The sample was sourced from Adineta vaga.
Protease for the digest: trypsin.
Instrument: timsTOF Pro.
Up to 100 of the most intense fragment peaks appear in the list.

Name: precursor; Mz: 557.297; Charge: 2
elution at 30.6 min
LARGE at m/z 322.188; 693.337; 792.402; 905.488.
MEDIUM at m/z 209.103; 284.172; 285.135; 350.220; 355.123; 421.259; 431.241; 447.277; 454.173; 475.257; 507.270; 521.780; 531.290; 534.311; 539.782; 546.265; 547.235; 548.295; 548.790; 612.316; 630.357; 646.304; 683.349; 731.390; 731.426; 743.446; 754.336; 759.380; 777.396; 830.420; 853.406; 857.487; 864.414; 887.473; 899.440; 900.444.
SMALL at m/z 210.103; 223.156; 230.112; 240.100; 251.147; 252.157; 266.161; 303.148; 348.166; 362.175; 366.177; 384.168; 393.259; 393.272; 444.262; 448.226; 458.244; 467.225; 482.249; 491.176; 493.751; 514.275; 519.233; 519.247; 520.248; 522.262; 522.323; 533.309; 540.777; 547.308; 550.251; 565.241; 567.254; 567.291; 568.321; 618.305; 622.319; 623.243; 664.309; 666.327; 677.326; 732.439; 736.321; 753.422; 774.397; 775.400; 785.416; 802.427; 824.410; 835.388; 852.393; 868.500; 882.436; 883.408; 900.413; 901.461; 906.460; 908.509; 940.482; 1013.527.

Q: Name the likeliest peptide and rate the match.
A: AHLVFDFHK (confidence 0.99)

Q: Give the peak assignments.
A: 905.488 (y7), 792.402 (y6), 322.188 (b3), 693.337 (y5), 431.241 (y3), 521.780 (y8 2+), 548.790 (precursor-NH3 2+), 284.172 (y2), 683.349 (b6), 475.257 (internal-LVFD), 887.473 (y7-H2O), 546.265 (y4), 350.220 (internal-HLV), 830.420 (b7), 209.103 (b2), 421.259 (b4), 548.295 (precursor-H2O 2+), 802.427 (a7), 266.161 (y2-H2O), 774.397 (y6-H2O), 393.259 (a4), 568.321 (b5)

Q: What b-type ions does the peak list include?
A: b2, b3, b4, b5, b6 and b7.

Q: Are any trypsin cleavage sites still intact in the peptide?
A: No.

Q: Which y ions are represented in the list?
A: y2, y3, y4, y5, y6, y7 and y8.